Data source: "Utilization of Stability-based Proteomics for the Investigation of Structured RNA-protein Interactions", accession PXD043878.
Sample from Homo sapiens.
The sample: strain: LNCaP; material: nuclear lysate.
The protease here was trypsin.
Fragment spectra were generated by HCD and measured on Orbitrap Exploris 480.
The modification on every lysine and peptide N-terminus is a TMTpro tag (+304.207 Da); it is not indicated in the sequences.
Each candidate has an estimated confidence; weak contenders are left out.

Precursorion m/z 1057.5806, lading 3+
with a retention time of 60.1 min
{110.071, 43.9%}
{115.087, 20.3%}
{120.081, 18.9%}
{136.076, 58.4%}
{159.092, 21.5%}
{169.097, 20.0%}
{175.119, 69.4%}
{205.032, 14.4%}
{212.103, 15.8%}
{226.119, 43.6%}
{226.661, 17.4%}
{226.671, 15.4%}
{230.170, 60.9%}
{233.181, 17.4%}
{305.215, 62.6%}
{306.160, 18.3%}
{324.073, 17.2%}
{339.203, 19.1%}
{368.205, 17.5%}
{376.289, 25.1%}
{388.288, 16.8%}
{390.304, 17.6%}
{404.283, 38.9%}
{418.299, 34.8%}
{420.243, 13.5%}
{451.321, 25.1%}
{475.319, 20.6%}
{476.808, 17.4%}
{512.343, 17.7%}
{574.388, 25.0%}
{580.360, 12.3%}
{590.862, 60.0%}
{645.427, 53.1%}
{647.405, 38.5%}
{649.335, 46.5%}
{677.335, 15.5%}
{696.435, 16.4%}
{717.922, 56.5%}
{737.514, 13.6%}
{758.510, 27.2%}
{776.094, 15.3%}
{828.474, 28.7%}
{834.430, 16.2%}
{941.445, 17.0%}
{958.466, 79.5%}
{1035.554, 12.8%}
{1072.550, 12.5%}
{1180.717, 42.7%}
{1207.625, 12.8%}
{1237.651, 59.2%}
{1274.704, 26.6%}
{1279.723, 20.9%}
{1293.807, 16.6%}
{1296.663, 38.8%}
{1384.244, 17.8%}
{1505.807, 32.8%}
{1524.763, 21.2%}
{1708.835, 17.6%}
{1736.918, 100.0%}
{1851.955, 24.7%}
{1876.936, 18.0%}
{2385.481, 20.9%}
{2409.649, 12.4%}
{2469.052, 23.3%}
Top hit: VAVAIPNRPPDAVLTDTTSLNQAALYR
P(correct): 90%
Mods: only the fixed ones
Elemental formula: C134[13C]7H233N37[15N]2O43
Calculated mass: 3169.7420 Da
Bonds covered: 10 of 26
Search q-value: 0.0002
Protein match: Peroxisomal multifunctional enzyme type 2 (HSD17B4, P51659)
Residues: 480-506
Measured neutral mass: 3169.720 Da
Peak annotations: 175.119 [y1], 1035.554 [y9], 1237.651 [y11], 1736.918 [y16], 1851.955 [y17], 1384.244 [y26 2+], 404.283 [b1], 475.319 [b2], 574.388 [b3], 645.427 [b4], 758.510 [b5], 717.922 [b11 2+], 376.289 [a1], 368.205 [internal PNR], 677.335 [internal PNRPPD], 136.076 [Imm-Y], 305.215 [cleaved tag]
Probably mixed in: KAGSVELPAPSPMPQLPPDTLEMR [z=3] - 306.160 [y2], 649.335 [y5], 958.466 [y8], 1180.717 [b6], 1293.807 [b7], 1296.663 [y11], 1524.763 [y13], 1708.835 [y15], 1876.936 [y17]